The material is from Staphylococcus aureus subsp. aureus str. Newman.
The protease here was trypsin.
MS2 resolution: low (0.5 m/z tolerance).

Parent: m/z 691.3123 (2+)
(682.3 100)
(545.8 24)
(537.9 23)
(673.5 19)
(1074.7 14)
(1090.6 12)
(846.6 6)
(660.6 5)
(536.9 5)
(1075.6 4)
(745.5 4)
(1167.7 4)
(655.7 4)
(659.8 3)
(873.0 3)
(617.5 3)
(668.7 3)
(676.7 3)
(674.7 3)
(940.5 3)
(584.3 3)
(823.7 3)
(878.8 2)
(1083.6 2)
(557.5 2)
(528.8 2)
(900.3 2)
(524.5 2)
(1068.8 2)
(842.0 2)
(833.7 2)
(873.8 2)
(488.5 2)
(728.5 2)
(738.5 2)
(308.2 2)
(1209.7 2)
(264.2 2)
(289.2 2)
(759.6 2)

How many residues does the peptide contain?
11 residues.

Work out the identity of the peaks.
488.5 is y(4); 617.5 is y(5); 745.5 is y(6); 846.6 is y(7); 1090.6 is y(9); 545.8 is y(9)++; 728.5 is y(6)-NH3; 1209.7 is b(10)-H2O; 682.3 is prec-H2O++

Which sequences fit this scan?
QYPM[Oxidation]TQEGFEK[Label:13C(6)15N(2)] - 98%

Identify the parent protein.
Transcription elongation factor GreA (greA, A6QHF1), residues 6 to 16.

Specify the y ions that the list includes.
y4, y5, y6, y7 and y9.